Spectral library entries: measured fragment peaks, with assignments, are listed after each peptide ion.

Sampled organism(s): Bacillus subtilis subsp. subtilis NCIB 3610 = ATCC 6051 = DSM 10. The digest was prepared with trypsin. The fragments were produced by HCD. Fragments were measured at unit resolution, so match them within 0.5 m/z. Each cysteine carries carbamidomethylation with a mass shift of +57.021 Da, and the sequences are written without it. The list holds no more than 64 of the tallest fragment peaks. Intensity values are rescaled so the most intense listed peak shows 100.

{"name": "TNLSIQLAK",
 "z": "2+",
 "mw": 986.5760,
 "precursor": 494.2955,
 "MZ": [201.1,216.2,218.1,226.1,228.2,229.1,242.1,248.2,251.2,270.2,276.1,280.1,284.1,285.2,288.1,294.2,298.0,311.2,312.1,313.1,326.2,329.1,331.2,353.1,355.2,371.2,381.2,383.2,387.2,399.1,424.2,426.4,441.2,442.2,443.2,444.2,445.2,458.3,459.2,465.9,476.3,477.2,485.5,513.3,529.2,530.3,533.2,559.2,560.1,572.3,573.3,634.4,659.3,660.3,661.3,672.3,760.3,762.3,772.4,773.4,833.3,869.4,875.3,886.5],
 "abundance": [19.8,100.0,20.9,6.5,10.8,11.0,18.1,15.8,8.4,26.4,6.7,7.9,21.4,8.0,8.6,48.9,24.5,8.0,11.2,7.9,8.1,29.7,27.9,9.7,12.0,18.3,24.0,6.8,6.6,16.0,6.6,11.5,8.5,33.7,6.7,52.4,10.9,7.4,27.6,10.1,14.9,10.9,15.3,8.1,7.2,11.1,8.1,19.9,6.9,55.5,11.7,12.0,94.6,27.1,8.8,22.5,13.0,15.9,68.6,19.5,12.6,8.3,9.6,7.7],
 "assignment": ["y_2-NH3","b_2","y_2","","","","","","","","","","","","","","","b_3-H2O","b_3-NH3","","","b_3","y_3","","","","","","y_7++","b_4-NH3","","","","y_4-NH3","y_4-NH3 iso1","y_8++","","","y_4","","","","p-H2O++","","b_5","","","","","y_5","y_5 iso1","","y_6","y_6 iso1","","","","","y_7","y_7 iso1","","y_8-NH3","","y_8"]}
Estimated confidence: 0.99

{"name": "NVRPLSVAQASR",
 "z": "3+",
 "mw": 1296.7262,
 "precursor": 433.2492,
 "MZ": [214.0,222.2,222.9,231.2,245.1,249.7,258.2,259.7,262.1,266.7,271.1,276.8,298.1,304.4,316.2,317.2,325.5,333.2,334.2,336.2,353.2,360.7,370.2,415.2,426.3,436.3,443.2,444.2,445.2,454.2,461.2,462.2,497.2,514.1,515.2,532.3,533.3,534.6,543.0,552.3,563.2,580.3,581.3,592.5,597.5,631.2,632.2,633.3,639.3,640.3,649.2,650.3,667.3,668.3,718.3,721.4,738.3,739.4,749.3,766.4,767.3,809.4,837.4,838.5],
 "abundance": [6.6,12.3,5.0,5.3,10.3,7.7,6.9,4.5,18.8,6.8,4.5,7.3,5.6,6.9,10.4,3.9,9.3,61.2,17.6,4.3,4.4,4.0,18.3,6.6,5.1,4.0,9.2,27.7,5.4,4.6,77.1,17.0,7.6,4.2,9.8,100.0,25.0,12.5,30.8,8.7,4.7,16.2,4.2,9.3,7.4,11.6,9.2,4.1,14.2,5.4,50.6,25.2,72.3,24.4,7.3,4.3,28.6,12.3,4.3,33.2,13.9,4.4,10.1,5.0],
 "assignment": ["b_2","","","","y_2-NH3","","","","y_2","","","","","","y_6++","","","y_3","","","b_3-NH3","","b_3","","","","y_4-H2O","","","","y_4","y_4 iso1","","","y_5-NH3","y_5","y_5 iso1","","y_10++","a_5","b_5-NH3","b_5","b_5 iso1","y_11++","","y_6","","","","","","","b_6","b_6 iso1","y_7","","","","","b_7","b_7 iso1","","b_8","b_8 iso1"]}
Estimated confidence: 0.99

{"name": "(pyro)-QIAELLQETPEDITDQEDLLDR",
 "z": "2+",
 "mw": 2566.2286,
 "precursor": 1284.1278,
 "MZ": [201.1,202.0,227.2,242.2,243.2,258.1,268.2,290.1,291.1,296.2,297.1,314.1,315.1,341.1,342.1,355.2,356.2,359.2,360.2,371.2,372.1,397.2,403.2,404.2,425.2,426.2,427.3,454.2,455.1,472.1,484.2,492.2,493.2,510.2,511.3,516.2,517.2,520.2,537.3,538.2,539.2,540.3,556.3,631.2,632.3,651.3,652.3,760.4,761.3,779.4,780.5,888.4,889.5,890.5,908.4,909.5,950.3,1003.5,1004.5,1009.4,1010.3,1104.5,1105.4,1106.6],
 "abundance": [24.6,2.9,4.8,9.8,5.5,11.6,5.5,19.3,3.1,20.0,5.3,20.0,6.0,4.7,9.2,8.9,4.1,12.0,2.9,7.5,3.0,7.7,18.6,5.2,98.2,30.0,7.2,2.8,7.6,7.4,5.2,5.7,2.9,14.6,5.7,17.6,6.9,7.9,2.9,100.0,41.5,4.1,3.8,12.2,4.4,43.0,17.3,8.8,4.3,5.6,6.9,17.6,7.6,2.8,20.3,12.2,3.7,10.7,6.4,4.1,4.6,18.5,18.7,4.3],
 "assignment": ["","","","","","","a_3","y_2","","b_3","","","","","","","","","","","","a_4","y_3","y_3 iso1","b_4","b_4 iso1","","","","","","","","a_5","","y_4","y_4 iso1","b_5-H2O","","b_5","b_5 iso1","","","y_5","y_5 iso1","b_6","b_6 iso1","y_6","y_6 iso1","b_7","","y_7","y_7 iso1","","b_8","b_8 iso1","","y_8","y_8 iso1","b_9","","y_9","","b_10"]}
Estimated confidence: 0.99

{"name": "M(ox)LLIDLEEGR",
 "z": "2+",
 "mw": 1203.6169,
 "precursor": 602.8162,
 "MZ": [201.1,215.2,223.1,228.1,230.1,232.1,233.2,234.2,258.1,260.2,261.2,288.1,289.1,291.1,292.2,310.2,318.2,332.2,333.2,358.2,361.1,364.1,365.6,366.8,374.2,375.2,386.2,401.2,403.1,404.2,418.2,421.3,429.2,432.1,447.1,457.1,487.1,490.1,504.2,515.2,518.2,532.3,534.4,558.3,575.1,585.1,586.2,591.3,594.5,605.3,704.2,717.2,718.3,719.3,720.2,758.5,774.4,831.2,832.5,851.3,918.4,944.4,945.4,979.3],
 "abundance": [30.0,32.5,35.1,24.4,29.9,31.9,82.5,55.0,38.4,52.5,87.4,100.0,34.4,30.3,24.4,25.9,33.1,34.2,28.7,34.4,36.4,29.8,38.6,32.2,59.9,32.4,36.4,41.2,36.0,38.8,28.7,25.4,30.5,26.1,38.4,31.0,31.4,40.3,29.3,84.3,55.5,31.4,29.2,28.4,47.1,57.0,93.4,28.8,32.1,33.0,46.6,28.9,40.3,56.6,29.7,26.1,24.7,27.3,91.8,33.3,31.8,31.0,53.9,36.4],
 "assignment": ["","","","","","y_2","a_2","","","","b_2","","","","","","","","","","y_3","","","","b_3","","","","","","","","","","","","b_4","y_4","","","","","","","","","","","","","","","y_6","","","","","","","","","y_8","",""]}
Estimated confidence: 0.98

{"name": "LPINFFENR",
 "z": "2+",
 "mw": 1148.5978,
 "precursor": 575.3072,
 "MZ": [201.1,202.1,211.1,216.1,217.2,227.1,229.2,233.1,234.2,249.1,261.2,262.2,272.2,282.1,289.1,315.1,316.1,317.1,325.2,349.1,360.1,361.2,412.3,417.1,418.3,429.2,430.2,431.6,438.2,444.1,445.1,460.2,461.2,462.2,472.2,484.2,488.5,510.1,518.9,538.1,543.2,544.9,547.2,557.2,558.2,565.2,566.4,607.3,608.3,712.2,720.4,732.3,755.3,826.3,827.3,834.4,862.6,921.5,922.5,939.4,940.5,950.4,1036.5,1037.4],
 "abundance": [19.8,12.9,44.3,18.6,14.5,13.9,31.1,55.6,50.5,13.6,16.0,20.7,12.8,11.4,27.5,13.1,23.2,13.6,26.3,26.6,13.9,35.2,14.4,11.4,21.3,15.4,20.7,25.3,11.7,14.2,11.5,32.6,12.2,19.8,14.0,12.1,21.9,11.7,87.8,14.6,14.4,13.8,11.6,29.0,27.8,36.7,19.6,99.4,22.5,34.1,21.5,14.0,13.9,100.0,35.6,11.7,11.8,40.7,21.7,51.5,21.0,11.4,62.7,18.9],
 "assignment": ["","","b_2","","","","","","","","","","","","y_2","","","","","","","","","","","","","","b_4","","","","","","","","","","y_8++","","","","y_4-H2O","a_5","","y_4","","","","y_5","","b_6","","y_6","y_6 iso1","","","","","y_7","y_7 iso1","","y_8","y_8 iso1"]}
Estimated confidence: 0.99